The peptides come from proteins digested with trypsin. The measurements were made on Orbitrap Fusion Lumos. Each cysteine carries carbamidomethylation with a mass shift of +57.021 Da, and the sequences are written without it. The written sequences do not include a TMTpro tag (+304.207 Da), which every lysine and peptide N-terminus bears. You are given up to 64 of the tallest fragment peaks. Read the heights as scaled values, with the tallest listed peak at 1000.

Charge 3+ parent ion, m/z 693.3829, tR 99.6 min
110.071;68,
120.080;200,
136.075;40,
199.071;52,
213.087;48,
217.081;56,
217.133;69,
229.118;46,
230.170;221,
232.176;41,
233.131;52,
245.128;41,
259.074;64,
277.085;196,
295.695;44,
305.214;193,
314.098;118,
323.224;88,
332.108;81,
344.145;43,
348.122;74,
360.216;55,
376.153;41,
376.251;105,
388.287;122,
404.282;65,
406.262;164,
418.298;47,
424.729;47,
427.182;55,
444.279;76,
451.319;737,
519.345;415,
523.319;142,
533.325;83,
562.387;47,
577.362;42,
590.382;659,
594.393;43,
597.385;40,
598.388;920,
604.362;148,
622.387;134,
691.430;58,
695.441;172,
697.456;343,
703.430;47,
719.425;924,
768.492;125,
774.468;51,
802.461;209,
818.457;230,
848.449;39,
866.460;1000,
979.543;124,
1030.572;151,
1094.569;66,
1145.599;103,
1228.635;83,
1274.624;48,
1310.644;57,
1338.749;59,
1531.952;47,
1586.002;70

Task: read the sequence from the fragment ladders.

The uncharged mass of the precursor at m/z 693.3829 (3+) is 2077.127 Da.

y series from the C-terminal end, starting value H2O + H+ (19.018):
y1 451.319: +432.301 = K(+304.21)
y2 598.388: +147.069 = F
y3 697.456: +99.068 = V
y4 768.492: +71.036 = A
Beyond the last y ion, up to the whole peptide (MH+): 1309.64 = a gap, not read here

Series: b; read from: N-terminus; start: a proton (1.007):
b1 406.262: +405.255 = T with the terminal +304.21
b2 519.345: +113.083 = L/I
b3 590.382: +71.037 = A
b4 719.425: +129.043 = E
b5 866.460: +147.035 = M(+15.99)
b6 979.543: +113.083 = L/I
b7 1094.569: +115.026 = D
b9 1310.644: +216.075 = a gap that fits D + T, or E + S (order open)

These singly charged ions give only part of the sequence: TLAEM[Oxidation]LD[gap 216.075]AVFK. Leu and Ile weigh the same, so both are written L.

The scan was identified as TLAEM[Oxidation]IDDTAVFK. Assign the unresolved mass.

The gap of 216.075 is DT, calculated 216.075.
Calculated mass 2077.126 Da; observed 2077.127 Da.

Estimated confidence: very high, 99%
What each peak is: 866.460 = b5, 719.425 = b4, 598.388 = y2, 451.319 = y1, 590.382 = b3, 519.345 = b2, 697.456 = y3, 802.461 = b5-CH4SO, 120.080 = F immonium, 277.085 = int EM[Oxidation], 305.214 = tag ion, 406.262 = b1, 1030.572 = b7-CH4SO, 768.492 = y4, 979.543 = b6, 314.098 = int DDT-H2O, 1145.599 = b8-CH4SO, 332.108 = int DDT, 348.122 = int AEM[Oxidation], 1094.569 = b7, 259.074 = int EM[Oxidation]-H2O, 691.430 = a4, 1310.644 = b9, 217.081 = int DT, 199.071 = int DT-H2O, 562.387 = a3, 229.118 = int ID, 344.145 = int IDD, 376.153 = int M[Oxidation]ID, 848.449 = b5-H2O